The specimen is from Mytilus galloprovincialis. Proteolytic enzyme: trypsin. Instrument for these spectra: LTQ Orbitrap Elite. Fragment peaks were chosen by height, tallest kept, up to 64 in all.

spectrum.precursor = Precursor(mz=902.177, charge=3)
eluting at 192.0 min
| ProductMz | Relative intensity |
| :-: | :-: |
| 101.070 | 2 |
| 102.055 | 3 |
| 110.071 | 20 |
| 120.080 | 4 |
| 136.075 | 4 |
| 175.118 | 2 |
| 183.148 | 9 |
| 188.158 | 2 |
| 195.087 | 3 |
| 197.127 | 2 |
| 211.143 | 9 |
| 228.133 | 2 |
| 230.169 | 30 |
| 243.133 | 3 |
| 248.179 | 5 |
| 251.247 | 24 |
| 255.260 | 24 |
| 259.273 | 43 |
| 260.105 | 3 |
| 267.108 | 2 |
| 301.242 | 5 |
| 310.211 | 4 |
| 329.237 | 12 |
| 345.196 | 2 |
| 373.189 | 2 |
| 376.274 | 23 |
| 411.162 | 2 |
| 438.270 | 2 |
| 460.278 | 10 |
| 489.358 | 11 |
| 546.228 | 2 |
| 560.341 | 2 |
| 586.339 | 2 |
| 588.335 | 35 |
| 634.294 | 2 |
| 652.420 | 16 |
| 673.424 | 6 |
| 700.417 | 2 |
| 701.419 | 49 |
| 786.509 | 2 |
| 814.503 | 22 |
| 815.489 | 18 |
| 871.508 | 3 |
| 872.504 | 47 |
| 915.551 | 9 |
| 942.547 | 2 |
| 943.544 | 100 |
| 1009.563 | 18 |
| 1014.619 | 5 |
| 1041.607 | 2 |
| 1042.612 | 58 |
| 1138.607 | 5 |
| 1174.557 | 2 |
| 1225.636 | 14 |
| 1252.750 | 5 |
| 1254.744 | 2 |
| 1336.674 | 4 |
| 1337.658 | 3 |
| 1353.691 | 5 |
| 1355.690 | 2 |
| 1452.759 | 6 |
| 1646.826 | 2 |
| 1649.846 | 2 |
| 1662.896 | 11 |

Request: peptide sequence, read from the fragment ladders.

Given a precursor m/z of 902.177 and a charge of 3+, the neutral mass equals 2703.509 Da.

y ions, from the C-terminus, starting at water plus a proton (19.018):
y1 376.274: +357.256 = K(+229.16)
y2 489.358: +113.084 = L/I
y3 652.420: +163.062 = Y
y4 815.489: +163.069 = Y
y5 872.504: +57.015 = G
y6 1009.563: +137.059 = H
y7 1138.607: +129.044 = E
y8 1225.636: +87.029 = S
y9 1353.691: +128.055 = Q
y10 1452.759: +99.068 = V
y12 1662.896: +210.137 = a gap consistent with L/I + P
The whole peptide (MH+) lies 1041.62 above the last y ion, matching an unread stretch

Beginning at a proton (1.007), read the b ions from the N-terminus:
b1 329.237: +328.230 = V with the terminal +229.16
b2 460.278: +131.041 = M
b3 588.335: +128.057 = Q
b4 701.419: +113.084 = L/I
b5 814.503: +113.084 = L/I
b6 943.544: +129.041 = E
b7 1042.612: +99.068 = V
b9 1252.750: +210.138 = a gap consistent with L/I + P

Reading, N- to C-terminus: (+229.16)-VMQLLEV{210.138}VQSEHGYYLK(+229.16) (unresolved stretches are given as masses). L is written for L/I.

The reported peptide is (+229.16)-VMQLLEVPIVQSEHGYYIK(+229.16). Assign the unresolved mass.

PI accounts for the 210.138 gap (calc. 210.137).
Peptide mass: 2703.508 Da (calculated).

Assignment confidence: high
Interpreted peaks:
- y1+, 376.274
- y2+, 489.358
- y3+, 652.420
- y4+, 815.489
- y5+, 872.504
- y6+, 1009.563
- y7+, 1138.607
- y8+, 1225.636
- y9+, 1353.691
- y10+, 1452.759
- y12+, 1662.896
- b1+, 329.237
- b2+, 460.278
- b3+, 588.335
- b4+, 701.419
- b5+, 814.503
- b6+, 943.544
- b7+, 1042.612
- b9+, 1252.750
- y9-NH3+, 1336.674
- a1+, 301.242
- a3+, 560.341
- a4+, 673.424
- a5+, 786.509
- a6+, 915.551
- a7+, 1014.619
- int(PI-CO), 183.148
- int(HG), 195.087
- int(VP), 197.127
- int(PI), 211.143
- int(VQ), 228.133
- int(LE), 243.133
- int(MQ), 260.105
- int(EH), 267.108
- int(VPI), 310.211
- int(MQL), 373.189
- int(SEHG), 411.162
- int(PIVQ), 438.270
- immonium Q, 101.070
- immonium E, 102.055
- immonium H, 110.071
- immonium Y, 136.075
- whole tag, 230.169